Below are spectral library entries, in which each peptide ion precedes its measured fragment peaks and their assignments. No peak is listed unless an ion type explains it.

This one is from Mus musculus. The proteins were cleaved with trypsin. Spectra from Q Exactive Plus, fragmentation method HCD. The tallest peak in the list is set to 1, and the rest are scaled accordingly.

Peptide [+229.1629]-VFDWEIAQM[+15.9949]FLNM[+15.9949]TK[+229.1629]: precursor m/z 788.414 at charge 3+
(101.071, 0.074) = immonium Q
(102.055, 0.092) = immonium E
(120.081, 0.532) = immonium F
(159.091, 0.214) = immonium W
(185.128, 0.066) = int. IA
(200.102, 0.178) = int. AQ
(228.134, 0.050) = int. LN
(230.169, 0.859) = whole tag
(276.100, 0.074) = int. QM[+15.9949]
(301.242, 0.092) = a1
(329.238, 0.133) = b1
(347.137, 0.067) = int. AQM[+15.9949]
(376.274, 0.498) = y1
(459.310, 0.075) = y2-18
(476.308, 0.051) = b2
(477.322, 0.387) = y2
(560.359, 0.233) = y3-64
(591.332, 0.463) = b3
(624.356, 0.101) = y3
(674.400, 0.438) = y4-64
(738.398, 0.195) = y4
(749.416, 0.052) = a4
(777.407, 0.269) = b4
(851.483, 0.057) = y5
(878.458, 0.109) = a5
(906.452, 1.000) = b5
(934.550, 0.105) = y6-64
(1019.535, 0.310) = b6
(1090.573, 0.192) = b7
(1218.632, 0.065) = b8
Confidence in the match: 90%

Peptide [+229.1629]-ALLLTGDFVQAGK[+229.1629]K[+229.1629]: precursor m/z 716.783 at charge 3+
(101.071, 0.049) = immonium Q
(120.081, 0.307) = immonium F
(230.170, 1.000) = whole tag
(273.212, 0.125) = a1
(274.103, 0.065) = int. TGD
(301.207, 0.321) = b1
(376.275, 0.309) = y1
(386.295, 0.077) = a2
(395.782, 0.061) = y3^2+
(414.291, 0.339) = b2
(431.299, 0.054) = y4^2+
(486.817, 0.035) = y5-17^2+
(495.328, 0.071) = y5^2+
(527.375, 0.331) = b3
(618.397, 0.085) = y7^2+
(618.898, 0.101) = y7^2+ isotope
(640.460, 0.184) = b4
(741.508, 0.059) = b5
(754.946, 0.041) = y10^2+
(755.445, 0.044) = y10^2+ isotope
(790.552, 0.112) = y3
(811.488, 0.055) = y11^2+
(861.593, 0.108) = y4
(913.554, 0.226) = b7
(972.623, 0.040) = y5-17
(989.651, 0.056) = y5
(1060.618, 0.072) = b8
Confidence in the match: 99%